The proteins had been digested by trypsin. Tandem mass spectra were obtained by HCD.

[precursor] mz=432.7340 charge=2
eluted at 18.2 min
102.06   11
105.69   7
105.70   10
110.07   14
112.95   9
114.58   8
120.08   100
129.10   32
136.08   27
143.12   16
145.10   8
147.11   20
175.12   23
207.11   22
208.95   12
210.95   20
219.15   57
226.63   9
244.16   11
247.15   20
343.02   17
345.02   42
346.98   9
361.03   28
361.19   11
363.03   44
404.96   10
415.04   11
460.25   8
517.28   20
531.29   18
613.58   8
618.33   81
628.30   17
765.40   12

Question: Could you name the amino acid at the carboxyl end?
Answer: Arginine (R).

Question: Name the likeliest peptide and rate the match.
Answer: VFTGVGER
Match confidence: 0.99
Other contenders: nothing close

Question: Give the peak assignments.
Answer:
- 120.08: immonium F
- 618.33: y(6)
- 219.15: a(2)
- 175.12: y(1)
- 517.28: y(5)
- 247.15: b(2)
- 765.40: y(7)
- 102.06: immonium E
- 361.19: y(3)
- 460.25: y(4)

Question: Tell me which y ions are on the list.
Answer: y1, y3, y4, y5, y6 and y7.

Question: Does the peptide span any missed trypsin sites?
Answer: None were missed.

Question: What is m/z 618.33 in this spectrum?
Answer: m/z 618.33 is due to y(6), that is, the last 6 residues (TGVGER), charge 1+.